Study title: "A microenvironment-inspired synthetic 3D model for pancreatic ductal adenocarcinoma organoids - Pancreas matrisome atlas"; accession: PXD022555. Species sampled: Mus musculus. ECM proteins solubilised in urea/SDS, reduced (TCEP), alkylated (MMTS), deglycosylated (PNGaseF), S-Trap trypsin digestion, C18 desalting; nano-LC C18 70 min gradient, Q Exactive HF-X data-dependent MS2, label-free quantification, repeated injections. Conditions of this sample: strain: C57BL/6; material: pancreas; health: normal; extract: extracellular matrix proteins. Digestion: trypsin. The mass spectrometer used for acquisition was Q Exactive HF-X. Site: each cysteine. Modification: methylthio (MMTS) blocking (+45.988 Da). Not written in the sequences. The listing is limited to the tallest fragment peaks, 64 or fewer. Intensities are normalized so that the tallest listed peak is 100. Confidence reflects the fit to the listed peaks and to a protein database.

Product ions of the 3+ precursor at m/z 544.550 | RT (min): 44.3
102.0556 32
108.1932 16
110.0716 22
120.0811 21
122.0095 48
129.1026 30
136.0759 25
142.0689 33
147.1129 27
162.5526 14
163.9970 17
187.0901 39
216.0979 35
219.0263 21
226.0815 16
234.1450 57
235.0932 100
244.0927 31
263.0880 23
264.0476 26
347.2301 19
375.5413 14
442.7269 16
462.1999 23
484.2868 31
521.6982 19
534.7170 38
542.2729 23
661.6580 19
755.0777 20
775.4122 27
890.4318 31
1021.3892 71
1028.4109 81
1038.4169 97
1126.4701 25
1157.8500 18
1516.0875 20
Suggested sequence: LCNECSDGSFHLSK
Chance of being right: 99%
Alternative assignments: none
Modified residues: only the fixed ones
Intensity explained: 36%
Cleavages seen: 8 of 13
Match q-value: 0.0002
Protein: Basement membrane-specific heparan sulfate proteoglycan core protein (Hspg2, Q05793)
Position in protein: 902-915
Organism: Mus musculus
Fragment ions: 235.09 [a(2)] | 234.15 [y(2)] | 102.06 [immonium E] | 890.43 [y(8)] | 484.29 [y(4)] | 129.10 [y(1)-H2O] | 775.41 [y(7)] | 147.11 [y(1)] | 1126.47 [y(10)] | 263.09 [b(2)] | 110.07 [immonium H] | 120.08 [immonium F] | 347.23 [y(3)]